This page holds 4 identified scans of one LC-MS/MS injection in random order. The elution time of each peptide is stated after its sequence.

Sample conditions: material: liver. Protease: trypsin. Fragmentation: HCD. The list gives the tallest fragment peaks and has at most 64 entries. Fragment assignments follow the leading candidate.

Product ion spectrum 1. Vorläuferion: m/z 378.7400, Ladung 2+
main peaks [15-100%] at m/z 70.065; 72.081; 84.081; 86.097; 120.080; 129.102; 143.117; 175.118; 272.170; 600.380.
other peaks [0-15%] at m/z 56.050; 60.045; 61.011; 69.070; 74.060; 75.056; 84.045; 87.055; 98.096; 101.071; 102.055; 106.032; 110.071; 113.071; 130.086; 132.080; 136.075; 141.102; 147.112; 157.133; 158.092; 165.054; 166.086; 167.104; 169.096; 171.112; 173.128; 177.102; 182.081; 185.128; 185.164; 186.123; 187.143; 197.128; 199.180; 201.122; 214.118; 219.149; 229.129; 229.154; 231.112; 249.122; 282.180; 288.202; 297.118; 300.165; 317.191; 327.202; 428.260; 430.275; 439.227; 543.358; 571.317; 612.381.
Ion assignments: 129.102 [a1], 86.097 [imm L/I], 72.081 [imm V], 600.380 [y6], 175.118 [y1], 143.117 [int(GL-CO)], 214.118 [b2], 430.275 [y4], 157.133 [int(IA-CO)], 186.123 [a2], 543.358 [y5], 317.191 [y3], 158.092 [y1-NH3], 185.128 [int(IA)], 171.112 [int(GL)], 300.165 [y3-NH3], 229.129 [y2-NH3], 327.202 [b3]
Rank 1: [Carbamidomethyl]-VGLIAAR 85%
Elution time: 29.1 minutes

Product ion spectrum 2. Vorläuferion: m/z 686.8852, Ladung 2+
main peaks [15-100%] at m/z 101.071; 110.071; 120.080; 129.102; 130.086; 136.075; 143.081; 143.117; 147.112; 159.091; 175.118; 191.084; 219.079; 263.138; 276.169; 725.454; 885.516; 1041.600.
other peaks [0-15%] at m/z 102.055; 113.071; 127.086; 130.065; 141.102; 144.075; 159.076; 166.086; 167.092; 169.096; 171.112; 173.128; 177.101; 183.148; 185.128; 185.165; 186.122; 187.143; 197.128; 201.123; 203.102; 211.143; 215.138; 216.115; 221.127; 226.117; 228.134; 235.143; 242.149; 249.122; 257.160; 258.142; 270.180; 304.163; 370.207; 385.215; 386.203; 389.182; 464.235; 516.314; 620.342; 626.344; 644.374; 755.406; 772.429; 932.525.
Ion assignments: 129.102 [y1-H2O], 191.084 [a2], 219.079 [b2], 101.071 [imm Q], 147.112 [y1], 885.516 [y7], 1041.600 [y9], 130.086 [y1-NH3], 772.429 [y6], 386.203 [y3-NH3], 389.182 [b4], 516.314 [y4], 270.180 [int(LGV)], 304.163 [a3], 755.406 [y6-NH3], 644.374 [y5], 257.160 [y2-H2O], 258.142 [y2-NH3], 385.215 [y3-H2O], 370.207 [int(IQQ)]
Rank 1: SMLGVIQQLQQK 99%
Elution time: 47.7 minutes

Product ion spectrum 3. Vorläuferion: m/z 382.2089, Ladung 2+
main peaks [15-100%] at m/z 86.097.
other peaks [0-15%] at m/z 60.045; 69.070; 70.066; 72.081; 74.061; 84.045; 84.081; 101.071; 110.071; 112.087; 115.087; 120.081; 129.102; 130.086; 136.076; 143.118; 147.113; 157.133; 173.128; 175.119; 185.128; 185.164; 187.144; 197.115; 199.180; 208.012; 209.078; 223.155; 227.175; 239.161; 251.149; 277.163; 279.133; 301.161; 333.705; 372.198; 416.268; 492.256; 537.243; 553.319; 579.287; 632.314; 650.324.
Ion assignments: 86.097 [imm L/I], 579.287 [y5], 650.324 [y6], 157.133 [a2], 185.128 [b2], 70.066 [imm P], 279.133 [y2], 301.161 [int(SGR)], 372.198 [int(ASGR)], 632.314 [y6-H2O], 136.076 [imm Y], 60.045 [imm S], 492.256 [y4], 112.087 [imm R-NH3]
Rank 1: IASGRPY 95%
Elution time: 22.2 minutes

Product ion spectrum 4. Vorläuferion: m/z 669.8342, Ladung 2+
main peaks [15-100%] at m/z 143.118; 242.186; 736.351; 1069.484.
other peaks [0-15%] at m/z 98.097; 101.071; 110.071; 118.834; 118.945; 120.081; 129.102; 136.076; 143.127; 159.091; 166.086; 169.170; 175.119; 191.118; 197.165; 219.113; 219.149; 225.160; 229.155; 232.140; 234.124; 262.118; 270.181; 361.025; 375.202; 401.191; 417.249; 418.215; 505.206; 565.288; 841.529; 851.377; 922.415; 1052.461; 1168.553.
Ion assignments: 143.118 [a1], 242.186 [a2], 1069.484 [y9], 736.351 [y6], 270.181 [b2], 922.415 [y8], 120.081 [imm F], 1168.553 [y10], 851.377 [y7], 175.119 [y1], 159.091 [imm W], 232.140 [y2], 417.249 [b3], 262.118 [int(NF)], 1052.461 [y9-NH3], 418.215 [y3], 401.191 [y3-NH3], 191.118 [int(FA-CO)], 565.288 [y4], 234.124 [int(NF-CO)], 219.113 [int(FA)]
Rank 1: [Carbamidomethyl]-IVFADGNFWGR 85%
Elution time: 48.3 minutes